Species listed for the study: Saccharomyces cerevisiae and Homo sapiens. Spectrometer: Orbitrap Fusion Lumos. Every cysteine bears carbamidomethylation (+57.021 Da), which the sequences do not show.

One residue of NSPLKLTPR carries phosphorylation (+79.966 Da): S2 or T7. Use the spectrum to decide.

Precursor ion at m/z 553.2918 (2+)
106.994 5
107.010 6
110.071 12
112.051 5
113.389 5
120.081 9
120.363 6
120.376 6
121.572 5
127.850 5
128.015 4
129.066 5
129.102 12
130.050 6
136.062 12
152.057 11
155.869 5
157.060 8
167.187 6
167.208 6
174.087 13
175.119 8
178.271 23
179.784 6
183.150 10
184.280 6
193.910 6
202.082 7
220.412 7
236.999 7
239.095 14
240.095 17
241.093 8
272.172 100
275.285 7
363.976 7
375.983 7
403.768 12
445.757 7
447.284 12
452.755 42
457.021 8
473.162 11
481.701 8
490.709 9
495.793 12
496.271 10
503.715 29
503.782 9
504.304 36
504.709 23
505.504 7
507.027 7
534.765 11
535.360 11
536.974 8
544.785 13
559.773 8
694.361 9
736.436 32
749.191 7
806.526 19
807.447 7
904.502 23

T7 is the site: NSPLKLT(ph)PR. Ion evidence (y(7)(2+) at 452.755, y(5) at 694.361 and y(7) at 904.502) fits T7, not S2.

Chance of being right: 99%
Peak assignments: a(2) (174.09); y(1) (175.12); b(2) (202.08); y(2) (272.17); y(7)-H3PO4(2+) (403.77); y(8)-H3PO4(2+) (447.28); y(7)(2+) (452.76); y(8)(2+) (496.27); precursor-H3PO4(2+) (504.30); precursor-NH3(2+) (544.79); y(5) (694.36); b(7)-H3PO4 (736.44); y(7)-H3PO4 (806.53); y(6) (807.45); y(7) (904.50)